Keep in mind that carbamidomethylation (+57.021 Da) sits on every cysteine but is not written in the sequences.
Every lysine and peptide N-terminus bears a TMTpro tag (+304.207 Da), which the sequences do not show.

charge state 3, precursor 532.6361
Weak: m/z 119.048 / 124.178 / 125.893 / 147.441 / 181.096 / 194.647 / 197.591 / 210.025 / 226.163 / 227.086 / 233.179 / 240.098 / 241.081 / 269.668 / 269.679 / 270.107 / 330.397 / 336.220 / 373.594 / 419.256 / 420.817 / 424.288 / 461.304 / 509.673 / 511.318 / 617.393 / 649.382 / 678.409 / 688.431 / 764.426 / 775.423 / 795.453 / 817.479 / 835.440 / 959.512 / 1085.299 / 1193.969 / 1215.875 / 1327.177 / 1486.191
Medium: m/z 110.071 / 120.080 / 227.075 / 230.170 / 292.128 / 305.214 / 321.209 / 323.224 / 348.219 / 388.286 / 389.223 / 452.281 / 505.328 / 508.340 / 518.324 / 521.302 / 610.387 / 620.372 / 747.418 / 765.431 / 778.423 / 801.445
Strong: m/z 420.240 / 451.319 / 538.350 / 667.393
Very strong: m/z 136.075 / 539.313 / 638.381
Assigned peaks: y(1) +K (451.32) | y(1)^2 (226.16) | y(2) +S (538.35) | y(2)^2 (269.68) | y(3) +E (667.39) | y(4) +Q (795.45) | b(1) +F (452.28) | b(2) +S (539.31) | b(3) +V (638.38) | b(4) +Y (801.45) | y(3)-H2O (649.38) | y(4)-NH3 (778.42) | y(4)-H2O^2 (389.22) | b(2)-H2O (521.30) | b(3)-H2O (620.37) | a(1) (424.29) | a(2) (511.32) | a(3) (610.39) | internal YQ (292.13) | F immonium (120.08) | Y immonium (136.08) | whole tag (305.21)
Peptide: FSVYQESK 0.99
Calculated mass: 1594.8852 Da
Precursor mass error: +0.8 ppm
Intensity explained: 63%
Bonds covered: 7 of 7
Neutral mass: 1594.886 Da
Order taken from the database: none

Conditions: Cleaved with trypsin. The instrument used was Orbitrap Exploris 480. Fragment peaks have been charge-reduced to 1+ wherever their charge could be determined.